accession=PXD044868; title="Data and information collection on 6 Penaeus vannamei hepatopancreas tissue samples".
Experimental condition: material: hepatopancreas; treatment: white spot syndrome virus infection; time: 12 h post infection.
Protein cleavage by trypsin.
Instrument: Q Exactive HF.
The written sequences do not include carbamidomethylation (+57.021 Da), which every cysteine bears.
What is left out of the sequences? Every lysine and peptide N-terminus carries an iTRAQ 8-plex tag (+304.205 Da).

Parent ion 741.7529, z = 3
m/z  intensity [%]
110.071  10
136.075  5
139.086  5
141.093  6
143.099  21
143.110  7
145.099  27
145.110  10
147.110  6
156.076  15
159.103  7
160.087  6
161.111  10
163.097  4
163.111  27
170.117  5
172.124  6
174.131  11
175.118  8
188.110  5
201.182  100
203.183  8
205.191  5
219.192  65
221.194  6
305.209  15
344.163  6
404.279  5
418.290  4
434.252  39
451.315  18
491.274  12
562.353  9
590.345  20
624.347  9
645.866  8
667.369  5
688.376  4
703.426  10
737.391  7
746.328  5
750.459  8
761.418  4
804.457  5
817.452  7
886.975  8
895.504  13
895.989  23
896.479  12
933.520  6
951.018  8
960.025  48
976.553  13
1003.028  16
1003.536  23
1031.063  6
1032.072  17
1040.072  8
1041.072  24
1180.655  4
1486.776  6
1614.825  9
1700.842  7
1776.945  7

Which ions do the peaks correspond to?
y1+ = 451.32, y4+ = 750.46, y6+ = 976.55, y9++ = 645.87, y12++ = 817.45, y14++ = 895.50, b1+ = 434.25, b2+ = 491.27, b3+ = 590.35, b4+ = 703.43, b6+ = 933.52, b9++ = 624.35, b11++ = 737.39, b14++ = 886.98, a3+ = 562.35, whole tag = 305.21

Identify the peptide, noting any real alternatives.
  EGVITESARPEGLEK (99%)